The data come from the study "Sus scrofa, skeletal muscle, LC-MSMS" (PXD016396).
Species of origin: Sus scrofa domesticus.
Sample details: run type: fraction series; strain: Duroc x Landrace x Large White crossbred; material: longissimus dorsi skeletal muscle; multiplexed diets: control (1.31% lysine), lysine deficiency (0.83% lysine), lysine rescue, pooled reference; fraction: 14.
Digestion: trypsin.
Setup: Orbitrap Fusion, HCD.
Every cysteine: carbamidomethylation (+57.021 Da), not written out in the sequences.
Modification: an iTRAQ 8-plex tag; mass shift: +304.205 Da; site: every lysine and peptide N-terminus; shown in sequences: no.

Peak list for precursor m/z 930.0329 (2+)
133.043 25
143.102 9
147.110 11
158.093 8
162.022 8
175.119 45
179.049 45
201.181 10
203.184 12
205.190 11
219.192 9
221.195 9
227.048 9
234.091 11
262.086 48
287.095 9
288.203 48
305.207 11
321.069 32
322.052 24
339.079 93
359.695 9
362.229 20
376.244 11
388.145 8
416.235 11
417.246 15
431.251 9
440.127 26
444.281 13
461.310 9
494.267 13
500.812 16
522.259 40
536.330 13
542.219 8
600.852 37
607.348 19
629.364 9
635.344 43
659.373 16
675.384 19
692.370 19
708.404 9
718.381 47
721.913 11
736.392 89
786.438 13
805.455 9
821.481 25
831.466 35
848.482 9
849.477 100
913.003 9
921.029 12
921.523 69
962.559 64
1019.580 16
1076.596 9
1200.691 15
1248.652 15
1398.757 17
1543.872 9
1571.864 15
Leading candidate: RANLLQAEIEELR
Assignment confidence: almost certain, 99%
Mods: only the fixed ones
Molecular formula: C73[13C]7H139N24[15N]O25
Theoretical neutral mass: 1858.0579 Da
Backbone bonds with an ion: 9 of 12
Neutral mass: 1858.051 Da
Residues whose order the peaks leave open: A2-N3, I9-E10
Identified fragments: 921.523 = precursor-NH3^2 | 288.203 = y2 | 175.119 = y1 | 600.852 = b8^2 | 607.348 = y10^2 | 1398.757 = y12 | 500.812 = b6^2 | 659.373 = y5 | 1571.864 = b11 | 417.246 = y3 | 1200.691 = b8 | 536.330 = b7^2 | 494.267 = y8^2 | 786.438 = b11^2 | 921.029 = precursor-H2O^2 | 721.913 = b10^2 | 629.364 = b3-NH3 | 461.310 = b1 | 1543.872 = a11 | 158.093 = y1-NH3